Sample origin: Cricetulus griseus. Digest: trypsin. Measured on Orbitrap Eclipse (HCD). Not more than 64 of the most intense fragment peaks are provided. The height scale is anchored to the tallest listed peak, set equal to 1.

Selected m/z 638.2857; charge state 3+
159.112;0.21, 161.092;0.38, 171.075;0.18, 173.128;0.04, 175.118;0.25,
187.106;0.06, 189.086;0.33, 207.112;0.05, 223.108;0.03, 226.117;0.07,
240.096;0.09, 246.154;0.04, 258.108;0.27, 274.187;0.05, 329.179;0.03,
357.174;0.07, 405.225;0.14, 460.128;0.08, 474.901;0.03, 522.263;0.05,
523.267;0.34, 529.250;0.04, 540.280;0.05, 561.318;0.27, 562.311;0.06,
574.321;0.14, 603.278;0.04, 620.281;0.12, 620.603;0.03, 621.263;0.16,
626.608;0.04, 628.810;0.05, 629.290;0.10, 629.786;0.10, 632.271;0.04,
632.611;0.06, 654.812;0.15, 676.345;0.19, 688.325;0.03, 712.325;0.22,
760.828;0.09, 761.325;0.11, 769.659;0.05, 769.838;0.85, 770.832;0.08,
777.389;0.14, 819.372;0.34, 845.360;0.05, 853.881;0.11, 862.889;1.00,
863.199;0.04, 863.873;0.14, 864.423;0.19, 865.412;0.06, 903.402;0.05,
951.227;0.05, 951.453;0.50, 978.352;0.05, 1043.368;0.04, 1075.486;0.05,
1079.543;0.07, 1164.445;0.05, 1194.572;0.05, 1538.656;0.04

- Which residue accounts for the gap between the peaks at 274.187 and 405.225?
  Delta = 131.038; match: methionine (M) (residue mass 131.040).

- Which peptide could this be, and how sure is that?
  1) STSVDDNDKSSTDGVMVR - 99%

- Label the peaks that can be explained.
  y1 at 175.118, y2 at 274.187, y3 at 405.225, y5 at 561.318, y6 at 676.345, y7 at 777.389, y8 at 864.423, y9 at 951.453, y10 at 1079.543, y10++ at 540.280, y11 at 1194.572, y12++ at 654.812, y13++ at 712.325, y14 at 1538.656, y14++ at 769.838, y15++ at 819.372, y16++ at 862.889, b2 at 189.086, y14-H2O++ at 760.828, y14-NH3++ at 761.325, y16-H2O++ at 853.881, b2-H2O at 171.075, b3-H2O at 258.108, b4-H2O at 357.174, a2 at 161.092, p-NH3+++ at 632.611, SV-CO internal at 159.112, SV internal at 187.106, DDND internal at 460.128